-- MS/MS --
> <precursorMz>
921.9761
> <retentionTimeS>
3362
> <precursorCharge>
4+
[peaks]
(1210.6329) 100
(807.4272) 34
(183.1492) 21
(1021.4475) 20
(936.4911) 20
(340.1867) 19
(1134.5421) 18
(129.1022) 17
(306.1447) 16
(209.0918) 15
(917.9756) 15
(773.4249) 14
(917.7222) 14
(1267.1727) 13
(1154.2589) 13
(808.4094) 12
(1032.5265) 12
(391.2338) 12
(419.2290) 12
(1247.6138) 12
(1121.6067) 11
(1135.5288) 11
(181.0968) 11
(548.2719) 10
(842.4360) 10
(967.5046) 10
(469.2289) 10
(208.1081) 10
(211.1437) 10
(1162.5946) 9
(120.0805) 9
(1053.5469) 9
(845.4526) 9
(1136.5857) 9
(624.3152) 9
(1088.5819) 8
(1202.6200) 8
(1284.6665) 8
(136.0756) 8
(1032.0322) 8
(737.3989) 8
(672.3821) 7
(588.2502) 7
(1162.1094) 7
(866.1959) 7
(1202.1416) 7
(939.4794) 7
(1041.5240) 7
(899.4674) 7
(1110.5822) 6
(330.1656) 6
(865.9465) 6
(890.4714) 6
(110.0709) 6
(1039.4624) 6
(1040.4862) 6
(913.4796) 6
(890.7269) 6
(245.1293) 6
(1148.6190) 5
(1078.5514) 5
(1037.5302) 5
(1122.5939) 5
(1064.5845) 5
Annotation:
672.3821  y6
773.4249  y7 +T
936.4911  y8 +Y
1064.5845  y9 +K
1121.6067  y10 +G
1284.6665  y11 +Y
842.4360  y14++ +WNV
967.5046  y16++ +HI
1032.0322  y17++ +E
1088.5819  y18++ +L
1162.1094  y19++ +F
1210.6329  y20++ +P
807.4272  y20+++
1267.1727  y21++ +I
1039.4624  b9
890.4714  y15-NH3++
208.1081  b2-H2O
209.0918  b2-NH3
306.1447  b3-NH3
419.2290  b4-NH3
548.2719  b5-NH3
1021.4475  b9-H2O
1134.5421  b10-H2O
1135.5288  b10-NH3
1247.6138  b11-H2O
917.7222  precursor-NH3++++
183.1492  int. PL-CO
211.1437  int. PL
245.1293  int. PF
330.1656  int. TDI
340.1867  int. PLE
469.2289  int. PLEE
624.3152  int. PFLEH
737.3989  int. PFLEHI
110.0709  Imm-H
120.0805  Imm-F
136.0756  Imm-Y
917.9756  precursor-NH3++++ 13C
1032.5265  y17++ 13C
Putative peptide: QPPLEEETDIIPFLEHIWNVYGKYTAQQLGR
Posterior probability: 0.90
Other contenders: none found
Calculated mass: 3683.8624 Da
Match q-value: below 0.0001
Protein: Uncharacterized phage-associated protein-like protein (Amuc_2017, B2UP56)
Location: 93-123
Organism: Akkermansia muciniphila

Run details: The sample is from Akkermansia muciniphila ATCC BAA-835. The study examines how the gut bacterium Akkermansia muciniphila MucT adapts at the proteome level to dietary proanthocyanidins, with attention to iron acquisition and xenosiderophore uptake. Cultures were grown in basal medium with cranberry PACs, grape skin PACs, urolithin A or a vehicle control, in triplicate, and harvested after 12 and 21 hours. Sample conditions: strain: MucT (ATCC BAA-835); material: cells; medium: basal medium; treatment: vehicle control; time: 21 h. Cleaved with trypsin. Tandem mass spectra were obtained on Orbitrap Exploris 480 by means of HCD fragmentation.